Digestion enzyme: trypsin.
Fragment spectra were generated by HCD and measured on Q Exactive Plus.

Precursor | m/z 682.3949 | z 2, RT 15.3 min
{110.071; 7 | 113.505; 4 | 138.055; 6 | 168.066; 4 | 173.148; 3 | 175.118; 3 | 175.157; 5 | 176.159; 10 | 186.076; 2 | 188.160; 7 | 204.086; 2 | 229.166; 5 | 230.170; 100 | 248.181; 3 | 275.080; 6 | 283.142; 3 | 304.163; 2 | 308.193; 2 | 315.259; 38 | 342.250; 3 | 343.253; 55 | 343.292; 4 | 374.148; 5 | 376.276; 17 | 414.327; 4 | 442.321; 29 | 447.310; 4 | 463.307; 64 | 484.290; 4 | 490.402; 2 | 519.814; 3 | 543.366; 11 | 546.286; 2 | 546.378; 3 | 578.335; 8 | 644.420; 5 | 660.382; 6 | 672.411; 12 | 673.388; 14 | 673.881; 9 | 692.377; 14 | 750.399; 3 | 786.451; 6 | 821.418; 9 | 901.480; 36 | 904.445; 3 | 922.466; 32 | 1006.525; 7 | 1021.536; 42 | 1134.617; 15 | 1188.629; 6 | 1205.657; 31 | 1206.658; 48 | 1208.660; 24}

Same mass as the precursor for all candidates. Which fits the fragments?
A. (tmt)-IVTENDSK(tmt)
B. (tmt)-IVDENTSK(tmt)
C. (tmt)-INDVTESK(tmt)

A.

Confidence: 99%
Peak identities:
ion	m/z
intact tag	230.170
a1	315.259
b1	343.253
y1	376.276
a2	414.327
b2	442.321
y2	463.307
b3	543.366
y3	578.335
a4	644.420
b4	672.411
prec-H2O++	673.388
prec-NH3++	673.881
y4	692.377
b5	786.451
y5	821.418
b6	901.480
y6	922.466
y7	1021.536